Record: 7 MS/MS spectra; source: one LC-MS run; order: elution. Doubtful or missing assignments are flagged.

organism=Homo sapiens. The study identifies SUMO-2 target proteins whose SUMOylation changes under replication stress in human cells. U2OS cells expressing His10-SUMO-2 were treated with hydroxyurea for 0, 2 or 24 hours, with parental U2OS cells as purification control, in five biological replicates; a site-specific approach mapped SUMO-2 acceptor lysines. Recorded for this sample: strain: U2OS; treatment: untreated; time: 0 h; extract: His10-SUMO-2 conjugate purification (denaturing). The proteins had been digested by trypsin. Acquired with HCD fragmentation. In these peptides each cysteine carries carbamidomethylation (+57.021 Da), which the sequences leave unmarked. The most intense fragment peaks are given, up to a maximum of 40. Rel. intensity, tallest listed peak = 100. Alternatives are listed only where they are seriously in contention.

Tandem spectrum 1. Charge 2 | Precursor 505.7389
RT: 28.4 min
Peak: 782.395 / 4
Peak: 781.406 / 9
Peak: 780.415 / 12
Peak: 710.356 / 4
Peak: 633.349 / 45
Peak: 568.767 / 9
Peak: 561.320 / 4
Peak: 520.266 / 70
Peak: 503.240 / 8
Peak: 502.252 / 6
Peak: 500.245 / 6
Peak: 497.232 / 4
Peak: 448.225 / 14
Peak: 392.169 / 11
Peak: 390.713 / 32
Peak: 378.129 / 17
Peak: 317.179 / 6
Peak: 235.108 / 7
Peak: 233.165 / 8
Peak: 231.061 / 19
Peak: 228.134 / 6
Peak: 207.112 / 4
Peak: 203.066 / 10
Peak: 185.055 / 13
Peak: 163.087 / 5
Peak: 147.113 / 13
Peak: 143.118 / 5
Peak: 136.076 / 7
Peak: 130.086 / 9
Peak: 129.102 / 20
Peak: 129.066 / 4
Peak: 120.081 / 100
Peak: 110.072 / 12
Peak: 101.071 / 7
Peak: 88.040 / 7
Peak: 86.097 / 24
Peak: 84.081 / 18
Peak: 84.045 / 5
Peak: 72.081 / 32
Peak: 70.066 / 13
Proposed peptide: DDFLGRCK
Match confidence: very strong, 99%
Chemical formula: C42H67N13O14S; Matched intensity: 71%; Protein: Extended synaptotagmin-1 (ESYT1, Q9BSJ8)
Peak assignments:
84.081 imm(K-NH3)
86.097 imm(L/I)
88.040 a1
120.081 imm(F)
129.102 y1-H2O
130.086 y1-NH3
147.113 y1
203.066 a2
231.061 b2
317.179 y5++
378.129 b3
390.713 y6++
448.225 y7++
502.252 y4-H2O
503.240 y4-NH3
520.266 y4
633.349 y5
780.415 y6

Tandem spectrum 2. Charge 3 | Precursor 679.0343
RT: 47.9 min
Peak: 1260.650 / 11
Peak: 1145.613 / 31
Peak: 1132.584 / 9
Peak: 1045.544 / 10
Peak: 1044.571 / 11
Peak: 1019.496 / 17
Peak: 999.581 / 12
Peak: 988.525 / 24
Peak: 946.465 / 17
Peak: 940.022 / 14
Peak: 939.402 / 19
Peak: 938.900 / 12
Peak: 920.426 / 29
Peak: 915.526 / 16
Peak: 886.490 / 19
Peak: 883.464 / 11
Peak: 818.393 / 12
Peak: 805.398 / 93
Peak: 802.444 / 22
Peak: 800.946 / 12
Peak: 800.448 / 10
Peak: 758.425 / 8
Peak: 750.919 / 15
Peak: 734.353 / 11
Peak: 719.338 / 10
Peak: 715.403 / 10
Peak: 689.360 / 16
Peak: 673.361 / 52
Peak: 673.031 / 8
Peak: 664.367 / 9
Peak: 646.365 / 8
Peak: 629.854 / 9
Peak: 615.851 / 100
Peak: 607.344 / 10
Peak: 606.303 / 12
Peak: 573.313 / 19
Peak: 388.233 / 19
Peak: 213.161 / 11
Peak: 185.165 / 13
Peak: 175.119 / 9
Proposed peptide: RLSVYRQIVDAQAVCTR
Match confidence: very strong, 99%
Chemical formula: C86H147N29O26S; Matched intensity: 63%; Protein: Protein PML (PML, P29590)
Peak assignments:
175.119 y1
388.233 b6++
606.303 y5
607.344 b10-NH3++
615.851 b10++
673.031 precursor-H2O+++
673.361 precursor-NH3+++
715.403 b12++
734.353 y6
750.919 b13++
758.425 b6-NH3
800.448 b14++
800.946 b14++ isotope
805.398 y7
883.464 y15++
886.490 b7-NH3
920.426 y8
999.581 b8-NH3
1019.496 y9
1132.584 y10
1260.650 y11
Looks chimeric with: VLTELLEQERK, 2+, precursor 679.39. Ions: b2 213.161, y5 689.360, y6 802.444, y7 915.526, y8 1044.571, y9 1145.613

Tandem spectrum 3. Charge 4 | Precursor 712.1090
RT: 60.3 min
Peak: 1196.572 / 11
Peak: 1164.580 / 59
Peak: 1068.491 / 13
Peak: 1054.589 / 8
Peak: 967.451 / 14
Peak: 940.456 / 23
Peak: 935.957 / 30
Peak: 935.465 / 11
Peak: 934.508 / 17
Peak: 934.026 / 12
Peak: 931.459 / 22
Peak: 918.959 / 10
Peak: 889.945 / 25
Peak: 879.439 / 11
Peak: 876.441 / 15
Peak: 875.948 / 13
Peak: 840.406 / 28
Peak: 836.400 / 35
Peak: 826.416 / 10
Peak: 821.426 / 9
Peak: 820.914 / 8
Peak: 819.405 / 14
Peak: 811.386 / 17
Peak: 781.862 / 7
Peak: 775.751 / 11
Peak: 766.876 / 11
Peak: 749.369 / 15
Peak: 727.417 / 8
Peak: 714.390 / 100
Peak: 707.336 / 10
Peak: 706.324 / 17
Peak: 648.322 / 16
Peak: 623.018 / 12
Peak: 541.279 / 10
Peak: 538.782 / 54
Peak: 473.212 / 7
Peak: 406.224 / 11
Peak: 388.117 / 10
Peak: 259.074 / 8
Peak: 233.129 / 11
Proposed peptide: TLRGATNPYTEANYKPTFLSDDELK with an M+1 precursor
Match confidence: strong, 90%
Chemical formula: C126H194N32O43; Matched intensity: 36%; Protein: Basic helix-loop-helix ARNT-like protein 1 (BMAL1, O00327)
Peak assignments:
406.224 b8++
706.324 y6
714.390 b7
819.405 y7
820.914 y14++
931.459 b17-NH3++
935.957 y16++
1164.580 y10

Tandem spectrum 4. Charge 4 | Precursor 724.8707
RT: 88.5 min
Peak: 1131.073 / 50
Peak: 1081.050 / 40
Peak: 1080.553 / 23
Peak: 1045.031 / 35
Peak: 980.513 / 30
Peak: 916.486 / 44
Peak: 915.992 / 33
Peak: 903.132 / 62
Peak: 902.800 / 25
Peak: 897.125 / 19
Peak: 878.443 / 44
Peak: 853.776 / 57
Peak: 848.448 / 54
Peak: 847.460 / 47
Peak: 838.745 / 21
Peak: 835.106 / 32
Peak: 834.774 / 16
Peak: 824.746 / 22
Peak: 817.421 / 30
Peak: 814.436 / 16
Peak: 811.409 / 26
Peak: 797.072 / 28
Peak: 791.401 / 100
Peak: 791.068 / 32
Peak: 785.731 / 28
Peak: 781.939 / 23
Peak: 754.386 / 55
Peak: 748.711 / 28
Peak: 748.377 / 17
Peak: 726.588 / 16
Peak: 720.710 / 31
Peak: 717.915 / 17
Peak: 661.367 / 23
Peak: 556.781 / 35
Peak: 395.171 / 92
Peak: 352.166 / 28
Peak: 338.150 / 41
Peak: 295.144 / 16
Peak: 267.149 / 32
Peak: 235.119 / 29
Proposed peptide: (carb)-FFGLQTAEEHMQLSFTNVVRQSRK
Match confidence: very strong, 99%
Chemical formula: C127H198N38O38S; Matched intensity: 58%; Protein: Zinc finger MYM-type protein 3 (ZMYM3, Q14202)
Peak assignments:
338.150 b2
395.171 b3
661.367 y11++
717.915 y12++
720.710 y18+++
754.386 y19+++
781.939 y13++
797.072 y20+++
834.774 y21+++
835.106 y21+++ isotope
847.460 y14++
853.776 y22+++
902.800 y23+++
903.132 y23+++ isotope
915.992 y15++
916.486 y15++ isotope
980.513 y16++
1045.031 y17++
1080.553 y18++
1081.050 y18++ isotope
1131.073 y19++

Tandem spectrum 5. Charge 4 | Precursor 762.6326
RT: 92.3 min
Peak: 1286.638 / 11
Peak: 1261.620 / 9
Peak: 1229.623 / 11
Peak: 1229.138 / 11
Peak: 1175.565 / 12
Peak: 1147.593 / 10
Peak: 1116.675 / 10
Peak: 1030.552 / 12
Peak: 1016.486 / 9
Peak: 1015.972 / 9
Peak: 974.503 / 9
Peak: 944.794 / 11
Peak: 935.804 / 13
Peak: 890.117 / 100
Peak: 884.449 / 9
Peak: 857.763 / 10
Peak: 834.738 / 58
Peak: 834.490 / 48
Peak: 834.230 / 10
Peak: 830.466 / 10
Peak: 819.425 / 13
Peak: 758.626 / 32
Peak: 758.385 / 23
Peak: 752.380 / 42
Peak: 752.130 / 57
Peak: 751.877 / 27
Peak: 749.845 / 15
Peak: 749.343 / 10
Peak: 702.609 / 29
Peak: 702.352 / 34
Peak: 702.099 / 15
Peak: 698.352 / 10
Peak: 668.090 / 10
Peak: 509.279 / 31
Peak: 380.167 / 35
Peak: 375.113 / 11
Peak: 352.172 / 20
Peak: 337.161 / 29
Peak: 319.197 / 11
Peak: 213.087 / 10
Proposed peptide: (carb)-AQHPDYSFGELSRLVGTEWRNLETAK
Match confidence: weak, 60%
Peak assignments:
319.197 y3
352.172 a3
380.167 b3
509.279 y8++
819.425 y21+++
857.763 y22+++
890.117 y23+++
935.804 y24+++
1015.972 b18++
1229.623 y10-H2O
1286.638 y11-H2O

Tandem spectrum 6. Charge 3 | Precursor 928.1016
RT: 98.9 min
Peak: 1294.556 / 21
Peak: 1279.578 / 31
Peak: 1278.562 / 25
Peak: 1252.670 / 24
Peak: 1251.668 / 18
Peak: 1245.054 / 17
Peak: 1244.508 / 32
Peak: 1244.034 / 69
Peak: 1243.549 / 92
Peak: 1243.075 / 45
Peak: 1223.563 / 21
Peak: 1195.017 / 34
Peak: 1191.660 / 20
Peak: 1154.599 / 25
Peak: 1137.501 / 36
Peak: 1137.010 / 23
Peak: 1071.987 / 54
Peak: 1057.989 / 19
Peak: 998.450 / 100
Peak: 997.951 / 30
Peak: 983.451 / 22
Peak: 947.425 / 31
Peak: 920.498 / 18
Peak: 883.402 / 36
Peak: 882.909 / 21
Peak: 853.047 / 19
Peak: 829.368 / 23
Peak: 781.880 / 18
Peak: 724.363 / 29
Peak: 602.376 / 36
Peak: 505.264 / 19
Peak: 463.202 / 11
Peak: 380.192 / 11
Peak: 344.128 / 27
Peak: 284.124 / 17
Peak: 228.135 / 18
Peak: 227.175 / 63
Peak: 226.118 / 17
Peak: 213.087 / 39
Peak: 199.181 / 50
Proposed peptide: LLAPDMFTESDDMFAAYFDSARLR
Match confidence: strong, 90%
Chemical formula: C124H184N30O39S2; Matched intensity: 31%; Protein: Serine/threonine-protein kinase PRP4 homolog (PRP4K, Q13523)
Peak assignments:
199.181 a2
227.175 b2
284.124 int. APD
344.128 int. PDM
505.264 y8-H2O++
602.376 y5
724.363 y12++
781.880 y13++
882.909 y15++
947.425 y16++
997.951 y17++
1137.010 y19++
1278.562 y22++

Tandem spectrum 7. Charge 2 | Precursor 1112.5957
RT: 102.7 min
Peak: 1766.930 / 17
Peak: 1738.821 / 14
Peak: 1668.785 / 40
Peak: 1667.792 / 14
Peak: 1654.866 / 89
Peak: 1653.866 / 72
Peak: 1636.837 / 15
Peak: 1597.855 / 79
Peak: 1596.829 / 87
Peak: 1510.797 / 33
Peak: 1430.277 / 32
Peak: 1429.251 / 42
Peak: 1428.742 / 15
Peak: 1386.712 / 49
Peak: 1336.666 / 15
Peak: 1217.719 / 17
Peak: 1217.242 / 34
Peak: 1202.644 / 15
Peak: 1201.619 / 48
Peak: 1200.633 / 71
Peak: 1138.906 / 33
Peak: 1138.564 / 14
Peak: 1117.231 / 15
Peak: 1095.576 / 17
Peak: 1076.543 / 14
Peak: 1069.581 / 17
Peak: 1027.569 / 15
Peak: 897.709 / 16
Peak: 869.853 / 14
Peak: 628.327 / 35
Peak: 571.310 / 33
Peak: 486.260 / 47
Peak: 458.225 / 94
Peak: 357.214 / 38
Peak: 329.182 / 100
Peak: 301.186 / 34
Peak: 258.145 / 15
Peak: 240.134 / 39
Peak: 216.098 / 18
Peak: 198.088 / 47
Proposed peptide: (carb)-TAIELGPLWSSSLFNTGFLK
Match confidence: strong, 90%
Chemical formula: C104H158N24O30; Matched intensity: 54%; Protein: tRNA (guanine(27)-N(2))-dimethyltransferase (TRMT1L, Q7Z2T5)
Peak assignments:
198.088 b2-H2O
216.098 b2
301.186 a3
329.182 b3
458.225 b4
571.310 b5
628.327 b6
1095.576 y10-H2O
1200.633 y11
1386.712 y12
1596.829 y14
1636.837 y15-NH3
1653.866 y15
1654.866 y15 isotope
1766.930 y16